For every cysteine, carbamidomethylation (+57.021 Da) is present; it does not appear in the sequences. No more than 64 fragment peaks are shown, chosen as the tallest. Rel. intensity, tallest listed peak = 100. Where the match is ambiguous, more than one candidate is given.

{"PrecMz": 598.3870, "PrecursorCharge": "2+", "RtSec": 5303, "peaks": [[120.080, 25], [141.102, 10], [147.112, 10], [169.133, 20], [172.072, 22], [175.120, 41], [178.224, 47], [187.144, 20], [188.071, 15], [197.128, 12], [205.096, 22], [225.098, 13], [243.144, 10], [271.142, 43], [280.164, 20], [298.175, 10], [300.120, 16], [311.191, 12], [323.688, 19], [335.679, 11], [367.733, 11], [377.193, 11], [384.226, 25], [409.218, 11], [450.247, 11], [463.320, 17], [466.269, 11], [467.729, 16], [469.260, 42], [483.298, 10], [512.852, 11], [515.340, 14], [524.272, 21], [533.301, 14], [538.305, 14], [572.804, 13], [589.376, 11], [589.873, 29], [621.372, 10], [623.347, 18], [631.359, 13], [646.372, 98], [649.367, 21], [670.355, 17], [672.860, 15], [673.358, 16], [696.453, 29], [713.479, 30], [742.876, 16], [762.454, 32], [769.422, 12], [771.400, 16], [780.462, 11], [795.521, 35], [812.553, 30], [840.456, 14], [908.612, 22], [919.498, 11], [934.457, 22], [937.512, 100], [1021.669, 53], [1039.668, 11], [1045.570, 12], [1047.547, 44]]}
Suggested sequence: GNVLVVVLARR
Confidence: almost certain, 99%
PTMs: none
Precursor error: +2.8 ppm
Matched intensity: 32%
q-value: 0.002
Taxon: Bos taurus
Measured neutral mass: 1194.759 Da
Peptide ends: one end was not made by the enzyme
Order not fixed by the main ion series: G1-N2, L8-R10
Peak identities: 1021.669 = b10; 271.142 = b3; 175.120 = y1; 795.521 = y7-NH3; 812.553 = y7; 713.479 = y6; 696.453 = y6-NH3; 589.873 = precursor-NH3 2+; 384.226 = b4; 172.072 = b2; 908.612 = y8-NH3; 463.320 = y8 2+; 515.340 = y4; 589.376 = precursor-H2O 2+; 512.852 = y9 2+; 466.269 = b5-NH3; 483.298 = b5; 243.144 = a3

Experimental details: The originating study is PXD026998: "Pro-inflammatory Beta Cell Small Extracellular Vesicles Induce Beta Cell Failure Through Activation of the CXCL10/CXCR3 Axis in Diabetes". Organism: Mus musculus. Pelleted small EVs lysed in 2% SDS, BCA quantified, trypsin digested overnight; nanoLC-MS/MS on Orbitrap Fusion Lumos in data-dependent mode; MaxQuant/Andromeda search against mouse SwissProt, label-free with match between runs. Conditions of this sample: strain: MIN6; material: small extracellular vesicles from beta cells; treatment: pro-inflammatory cytokines. Proteins were digested with trypsin. Instrument: Orbitrap Fusion Lumos (fragmentation by HCD).